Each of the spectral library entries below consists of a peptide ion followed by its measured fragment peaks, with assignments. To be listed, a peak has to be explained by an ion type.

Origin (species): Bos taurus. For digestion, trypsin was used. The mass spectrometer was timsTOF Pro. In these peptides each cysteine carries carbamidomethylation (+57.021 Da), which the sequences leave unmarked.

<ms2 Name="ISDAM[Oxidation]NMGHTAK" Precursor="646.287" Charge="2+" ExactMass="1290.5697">
<mz>298.1352 319.1969 513.2765 564.7286 589.7521 644.3240 648.2604 741.3238 758.3571 905.3938 976.4304 1091.4535</mz>
<rel>2168 1862 2321 3316 2372 2881 1837 2372 10000 5916 4590 3264</rel>
<assignment>"b3-H2O" "y3" "y5" "b11-NH3++" "y11++" "y6" "b6" "y7-NH3" "y7" "y8" "y9" "y10"</assignment>
</ms2>
Assignment confidence: fairly high, 90%
Could also be: ISDAMNM[Oxidation]GHTAK [very low, 5%]